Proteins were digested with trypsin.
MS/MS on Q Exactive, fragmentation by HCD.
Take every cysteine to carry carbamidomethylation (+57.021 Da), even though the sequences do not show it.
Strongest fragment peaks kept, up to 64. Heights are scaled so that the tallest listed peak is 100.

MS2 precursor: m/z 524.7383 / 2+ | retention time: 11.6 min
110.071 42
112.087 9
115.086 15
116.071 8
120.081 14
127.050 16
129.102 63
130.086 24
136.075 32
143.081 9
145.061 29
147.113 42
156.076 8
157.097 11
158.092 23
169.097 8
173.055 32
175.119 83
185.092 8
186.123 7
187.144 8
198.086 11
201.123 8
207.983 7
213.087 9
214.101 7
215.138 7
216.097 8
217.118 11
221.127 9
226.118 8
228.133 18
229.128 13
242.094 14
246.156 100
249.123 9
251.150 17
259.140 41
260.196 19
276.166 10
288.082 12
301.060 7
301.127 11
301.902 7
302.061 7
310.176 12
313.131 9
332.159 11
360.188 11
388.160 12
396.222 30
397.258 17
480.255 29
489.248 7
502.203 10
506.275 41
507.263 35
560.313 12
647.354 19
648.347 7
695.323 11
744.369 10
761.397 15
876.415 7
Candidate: DGDNSYHLK [confident, 99%]
Monoisotopic mass: 1047.4621 Da
Mass error: -0.1 ppm
Bonds covered: 7 of 8
Stretches of unproven order: D1-G2
Peaks accounted for: 147.113 [y1], 260.196 [y2], 397.258 [y3], 560.313 [y4], 647.354 [y5], 761.397 [y6], 876.415 [y7], 173.055 [b2], 288.082 [b3], 129.102 [y1-H2O], 130.086 [y1-NH3], 744.369 [y6-NH3], 145.061 [a2], 388.160 [internal SYH], 502.203 [internal NSYH], 110.071 [imm. H], 136.075 [imm. Y]